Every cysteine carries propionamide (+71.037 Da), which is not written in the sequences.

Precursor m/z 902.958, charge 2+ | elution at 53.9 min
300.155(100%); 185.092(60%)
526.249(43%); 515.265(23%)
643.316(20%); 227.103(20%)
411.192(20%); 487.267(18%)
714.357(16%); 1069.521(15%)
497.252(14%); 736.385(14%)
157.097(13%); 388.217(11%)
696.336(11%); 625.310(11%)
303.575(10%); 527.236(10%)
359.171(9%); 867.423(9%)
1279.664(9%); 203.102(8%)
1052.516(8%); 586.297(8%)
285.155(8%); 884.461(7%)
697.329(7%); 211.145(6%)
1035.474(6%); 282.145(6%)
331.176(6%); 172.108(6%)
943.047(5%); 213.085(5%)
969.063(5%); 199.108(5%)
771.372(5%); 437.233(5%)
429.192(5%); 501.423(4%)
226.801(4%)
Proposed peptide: LLTQDQGQGGAPLPEPSP, probability 0.90
Modified residues: none | Elemental formula: C78H125N21O28 | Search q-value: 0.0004 | Precursor neutral mass: 1803.901 Da | Stretches of unproven order: L1-A11, P12-L13, S17-P18
Annotation:
* 185.092 = y2-H2O
* 199.108 = internal PE-CO
* 203.102 = y2
* 211.145 = internal PL
* 227.103 = internal PE
* 282.145 = y3-H2O
* 300.155 = y3
* 411.192 = y4-H2O
* 429.192 = y4
* 526.249 = y5
* 736.385 = y7
* 867.423 = b8-NH3
* 1069.521 = b11
* 1279.664 = b13

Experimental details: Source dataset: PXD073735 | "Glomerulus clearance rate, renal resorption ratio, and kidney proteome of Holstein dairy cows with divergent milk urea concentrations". Organism of origin: Bos taurus. Experimental condition: strain: German Holstein; material: kidney cortex and medulla; medium: total mixed ration, 15% crude protein. The protease here was trypsin. For these measurements the instrument was Q Exactive HF.